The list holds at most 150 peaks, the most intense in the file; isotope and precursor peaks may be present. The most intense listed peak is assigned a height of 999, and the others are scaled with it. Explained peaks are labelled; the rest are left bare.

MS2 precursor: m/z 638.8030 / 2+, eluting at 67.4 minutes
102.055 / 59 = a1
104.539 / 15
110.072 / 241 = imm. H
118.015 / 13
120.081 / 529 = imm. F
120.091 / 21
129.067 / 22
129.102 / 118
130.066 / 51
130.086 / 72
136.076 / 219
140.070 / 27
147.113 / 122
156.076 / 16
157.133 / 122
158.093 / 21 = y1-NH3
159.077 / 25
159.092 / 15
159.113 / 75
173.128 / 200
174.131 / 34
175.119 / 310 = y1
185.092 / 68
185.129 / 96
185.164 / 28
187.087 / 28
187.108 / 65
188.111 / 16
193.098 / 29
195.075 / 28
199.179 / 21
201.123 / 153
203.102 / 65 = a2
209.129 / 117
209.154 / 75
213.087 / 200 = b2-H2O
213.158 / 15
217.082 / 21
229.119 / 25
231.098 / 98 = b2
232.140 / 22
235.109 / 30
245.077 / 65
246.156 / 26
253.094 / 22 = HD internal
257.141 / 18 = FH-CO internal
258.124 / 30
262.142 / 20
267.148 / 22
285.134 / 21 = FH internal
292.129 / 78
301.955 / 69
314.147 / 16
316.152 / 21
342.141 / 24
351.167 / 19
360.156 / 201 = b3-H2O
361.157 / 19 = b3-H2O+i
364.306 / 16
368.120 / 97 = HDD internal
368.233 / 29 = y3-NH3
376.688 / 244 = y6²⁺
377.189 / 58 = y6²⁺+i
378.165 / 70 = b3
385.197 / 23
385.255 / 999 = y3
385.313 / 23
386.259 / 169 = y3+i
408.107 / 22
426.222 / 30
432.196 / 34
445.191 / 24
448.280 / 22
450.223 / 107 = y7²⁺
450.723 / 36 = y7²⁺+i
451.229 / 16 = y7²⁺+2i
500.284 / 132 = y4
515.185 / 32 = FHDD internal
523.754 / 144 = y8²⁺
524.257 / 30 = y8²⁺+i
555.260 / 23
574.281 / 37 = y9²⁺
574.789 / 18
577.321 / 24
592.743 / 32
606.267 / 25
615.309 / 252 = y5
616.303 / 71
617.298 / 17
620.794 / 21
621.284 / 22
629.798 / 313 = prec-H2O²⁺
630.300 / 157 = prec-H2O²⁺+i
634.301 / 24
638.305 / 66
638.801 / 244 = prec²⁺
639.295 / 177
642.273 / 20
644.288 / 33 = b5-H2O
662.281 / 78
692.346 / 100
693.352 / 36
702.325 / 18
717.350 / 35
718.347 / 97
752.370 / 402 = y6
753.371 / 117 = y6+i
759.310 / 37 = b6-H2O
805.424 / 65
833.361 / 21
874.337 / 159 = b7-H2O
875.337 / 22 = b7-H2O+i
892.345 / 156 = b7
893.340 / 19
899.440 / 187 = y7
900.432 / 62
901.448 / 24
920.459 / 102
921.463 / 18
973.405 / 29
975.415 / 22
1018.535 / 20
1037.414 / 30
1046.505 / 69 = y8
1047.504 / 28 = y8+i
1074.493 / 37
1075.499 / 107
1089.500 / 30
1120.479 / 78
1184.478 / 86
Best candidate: ETFFHDDPLR - 99%
Elemental formula: C58H81N15O18
Calculated monoisotopic mass: 1275.5884 Da
Intensity explained: 59%
Bonds covered: 8 of 9
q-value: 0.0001
Neutral mass: 1275.591 Da

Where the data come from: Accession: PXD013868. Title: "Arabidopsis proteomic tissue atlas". The sample comes from Arabidopsis thaliana. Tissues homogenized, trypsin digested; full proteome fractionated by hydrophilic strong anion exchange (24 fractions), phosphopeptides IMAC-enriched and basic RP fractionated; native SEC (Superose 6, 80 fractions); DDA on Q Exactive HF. The protease used was trypsin. The instrument was Q Exactive HF, and the fragmentation method was HCD.